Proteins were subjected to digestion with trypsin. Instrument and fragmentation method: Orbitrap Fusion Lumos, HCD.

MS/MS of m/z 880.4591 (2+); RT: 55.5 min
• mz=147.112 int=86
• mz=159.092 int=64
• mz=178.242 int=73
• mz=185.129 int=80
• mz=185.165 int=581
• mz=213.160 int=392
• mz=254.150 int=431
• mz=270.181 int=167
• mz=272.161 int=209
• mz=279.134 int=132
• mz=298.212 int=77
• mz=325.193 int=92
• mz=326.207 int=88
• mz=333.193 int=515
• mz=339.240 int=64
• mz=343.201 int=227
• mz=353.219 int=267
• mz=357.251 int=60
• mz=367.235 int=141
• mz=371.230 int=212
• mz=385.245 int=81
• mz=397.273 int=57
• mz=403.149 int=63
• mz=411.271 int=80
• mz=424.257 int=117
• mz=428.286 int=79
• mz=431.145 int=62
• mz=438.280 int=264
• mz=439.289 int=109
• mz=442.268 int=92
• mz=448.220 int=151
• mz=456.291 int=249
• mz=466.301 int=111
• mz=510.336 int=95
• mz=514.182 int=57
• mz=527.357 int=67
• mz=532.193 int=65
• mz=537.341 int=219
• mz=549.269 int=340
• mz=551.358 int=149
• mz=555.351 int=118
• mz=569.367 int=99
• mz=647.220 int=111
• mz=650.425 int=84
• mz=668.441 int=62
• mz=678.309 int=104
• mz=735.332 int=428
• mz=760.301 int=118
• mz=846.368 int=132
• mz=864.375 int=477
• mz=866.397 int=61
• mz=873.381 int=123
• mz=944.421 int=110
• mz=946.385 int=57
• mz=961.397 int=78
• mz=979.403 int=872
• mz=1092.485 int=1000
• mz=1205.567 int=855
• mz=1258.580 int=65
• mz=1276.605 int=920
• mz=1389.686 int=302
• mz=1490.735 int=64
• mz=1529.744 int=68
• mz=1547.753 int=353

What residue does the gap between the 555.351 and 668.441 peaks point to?
Observed difference: 113.090. Matching residue: leucine or isoleucine (L/I). Residue mass: 113.084.

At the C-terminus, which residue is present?
Lysine, written K.

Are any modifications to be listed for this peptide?
No, nothing to report.

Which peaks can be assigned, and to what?
147.112 y(1) | 159.092 imm W | 185.129 internal-LA | 185.165 a(2) | 213.160 b(2) | 254.150 internal-LGT-H2O | 270.181 b(3) | 272.161 internal-LGT | 298.212 internal-LAL | 333.193 y(2) | 353.219 b(4)-H2O | 371.230 b(4) | 385.245 internal-LGTL | 403.149 internal-GETD | 448.220 y(3) | 466.301 b(5)-H2O | 527.357 a(6) | 537.341 b(6)-H2O | 549.269 y(4) | 555.351 b(6) | 650.425 b(7)-H2O | 668.441 b(7) | 678.309 y(5) | 735.332 y(6) | 846.368 y(7)-H2O | 864.375 y(7) | 961.397 y(8)-H2O | 979.403 y(8) | 1092.485 y(9) | 1205.567 y(10) | 1258.580 y(11)-H2O | 1276.605 y(11) | 1389.686 y(12) | 1490.735 y(13) | 1529.744 y(14)-H2O | 1547.753 y(14)

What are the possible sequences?
#1 VLGTLALLDEGETDWK, probability 99%